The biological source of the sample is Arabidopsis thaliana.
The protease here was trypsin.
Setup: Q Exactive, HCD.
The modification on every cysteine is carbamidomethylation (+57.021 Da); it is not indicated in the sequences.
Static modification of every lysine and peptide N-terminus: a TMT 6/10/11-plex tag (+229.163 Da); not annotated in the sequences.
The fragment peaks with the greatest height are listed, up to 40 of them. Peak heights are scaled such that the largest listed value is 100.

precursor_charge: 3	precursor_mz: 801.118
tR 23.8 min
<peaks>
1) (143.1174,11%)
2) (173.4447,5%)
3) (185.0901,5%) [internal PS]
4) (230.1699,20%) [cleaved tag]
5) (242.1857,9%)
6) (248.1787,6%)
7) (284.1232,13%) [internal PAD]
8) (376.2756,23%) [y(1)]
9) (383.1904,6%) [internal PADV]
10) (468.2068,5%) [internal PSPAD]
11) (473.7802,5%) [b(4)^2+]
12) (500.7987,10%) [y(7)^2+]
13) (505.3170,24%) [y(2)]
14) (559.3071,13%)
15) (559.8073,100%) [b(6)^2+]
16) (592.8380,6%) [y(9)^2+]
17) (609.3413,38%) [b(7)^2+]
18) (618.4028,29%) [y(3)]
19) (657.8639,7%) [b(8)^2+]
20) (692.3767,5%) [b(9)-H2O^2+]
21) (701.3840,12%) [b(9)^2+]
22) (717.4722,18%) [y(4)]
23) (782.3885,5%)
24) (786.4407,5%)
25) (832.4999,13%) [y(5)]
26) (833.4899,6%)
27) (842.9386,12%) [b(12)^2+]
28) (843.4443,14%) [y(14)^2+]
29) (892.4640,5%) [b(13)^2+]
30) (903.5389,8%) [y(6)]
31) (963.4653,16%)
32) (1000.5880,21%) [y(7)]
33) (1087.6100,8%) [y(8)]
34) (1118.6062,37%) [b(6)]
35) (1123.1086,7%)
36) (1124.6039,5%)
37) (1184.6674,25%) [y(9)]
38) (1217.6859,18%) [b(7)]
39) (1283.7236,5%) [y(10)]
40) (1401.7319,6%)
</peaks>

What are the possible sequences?
KETEGDVPSPADVIEK (0.99)

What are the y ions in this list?
y1, y2, y3, y4, y5, y6, y7, y8, y9, y10 and y14.